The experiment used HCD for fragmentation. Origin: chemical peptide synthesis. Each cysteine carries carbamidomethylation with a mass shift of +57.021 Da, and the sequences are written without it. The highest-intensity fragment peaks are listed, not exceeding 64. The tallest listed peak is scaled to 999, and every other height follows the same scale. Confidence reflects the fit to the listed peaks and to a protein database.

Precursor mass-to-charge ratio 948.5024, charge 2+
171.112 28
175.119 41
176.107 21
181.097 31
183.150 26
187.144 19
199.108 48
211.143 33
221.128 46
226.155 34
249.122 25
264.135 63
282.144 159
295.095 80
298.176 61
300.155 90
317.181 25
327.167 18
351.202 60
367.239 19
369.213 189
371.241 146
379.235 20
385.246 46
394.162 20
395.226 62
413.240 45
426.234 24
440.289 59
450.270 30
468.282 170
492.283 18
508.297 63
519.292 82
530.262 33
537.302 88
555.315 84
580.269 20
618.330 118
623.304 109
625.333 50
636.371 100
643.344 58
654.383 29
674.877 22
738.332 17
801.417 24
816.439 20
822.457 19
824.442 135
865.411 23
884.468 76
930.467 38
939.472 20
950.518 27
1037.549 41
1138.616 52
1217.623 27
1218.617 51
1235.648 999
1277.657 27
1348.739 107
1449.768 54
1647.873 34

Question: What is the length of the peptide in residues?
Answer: Peptide length = 17 residues.

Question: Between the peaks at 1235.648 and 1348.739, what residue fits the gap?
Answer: The separation is 113.091, consistent with leucine or isoleucine (L/I) at residue mass 113.084.

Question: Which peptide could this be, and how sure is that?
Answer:
- FTPTTLPTSQNSIHPVR - almost certain

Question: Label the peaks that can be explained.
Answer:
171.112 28 TP-CO internal
175.119 41 y1+
176.107 21 ?
181.097 31 TP-H2O internal
183.150 26 LP-CO internal
187.144 19 ?
199.108 48 TP internal
211.143 33 LP internal
221.128 46 a2+
226.155 34 ?
249.122 25 b2+
264.135 63 ?
282.144 159 TPT-H2O internal
295.095 80 ?
298.176 61 ?
300.155 90 TPT internal
317.181 25 ?
327.167 18 ?
351.202 60 ?
367.239 19 ?
369.213 189 ?
371.241 146 y3+
379.235 20 ?
385.246 46 ?
394.162 20 ?
395.226 62 ?
413.240 45 PTTL internal
426.234 24 ?
440.289 59 ?
450.270 30 ?
468.282 170 ?
492.283 18 ?
508.297 63 y4+
519.292 82 ?
530.262 33 b5-H2O+
537.302 88 ?
555.315 84 ?
580.269 20 ?
618.330 118 y11++
623.304 109 ?
625.333 50 ?
636.371 100 ?
643.344 58 b6-H2O+
654.383 29 ?
674.877 22 y12++
738.332 17 ?
801.417 24 ?
816.439 20 ?
822.457 19 y7+
824.442 135 y15++
865.411 23 ?
884.468 76 ?
930.467 38 ?
939.472 20 ?
950.518 27 y8+
1037.549 41 y9+
1138.616 52 y10+
1217.623 27 y11-H2O+
1218.617 51 y11-NH3+
1235.648 999 y11+
1277.657 27 ?
1348.739 107 y12+
1449.768 54 y13+
1647.873 34 y15+